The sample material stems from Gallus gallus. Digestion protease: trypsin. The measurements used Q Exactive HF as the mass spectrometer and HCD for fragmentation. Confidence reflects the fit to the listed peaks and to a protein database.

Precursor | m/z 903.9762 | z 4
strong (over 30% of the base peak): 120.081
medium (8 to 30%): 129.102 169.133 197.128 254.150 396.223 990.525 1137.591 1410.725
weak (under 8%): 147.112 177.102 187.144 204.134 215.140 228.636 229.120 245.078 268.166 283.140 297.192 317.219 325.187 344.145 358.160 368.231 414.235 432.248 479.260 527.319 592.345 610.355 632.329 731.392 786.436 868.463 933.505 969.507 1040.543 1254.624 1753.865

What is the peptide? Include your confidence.
KVDAISTAFGFPVGAATLIDEVGVDVATHVAEDLGK
Chance of being right: 99%
Runners-up: nothing close

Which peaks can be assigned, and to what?
- immonium F, 120.081
- y1-H2O, 129.102
- y1, 147.112
- int. PV-CO, 169.133
- int. TL-CO, 187.144
- int. PV, 197.128
- y2, 204.134
- int. TL, 215.140
- int. ID, 229.120
- int. DE, 245.078
- int. PVG, 254.150
- y3, 317.219
- b3-H2O, 325.187
- int. DEV, 344.145
- int. IDE, 358.160
- b4-H2O, 396.223
- b4, 414.235
- y4, 432.248
- b5, 527.319
- y6, 632.329
- y7, 731.392
- b8, 786.436
- y8, 868.463
- b9, 933.505
- y9, 969.507
- b10, 990.525
- y10, 1040.543
- b11, 1137.591
- y12, 1254.624
- y14, 1410.725
- y17, 1753.865

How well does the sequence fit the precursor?
Using the theoretical m/z of 903.9753, one obtains an error of +0.9 ppm.

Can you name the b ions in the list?
b4, b5, b8, b9, b10 and b11.

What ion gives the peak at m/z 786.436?
m/z 786.436 corresponds to b8, i.e. the first 8 residues (KVDAISTA), charge 1+.

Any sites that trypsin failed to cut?
Yes, 1; the enzyme did not cut after K1.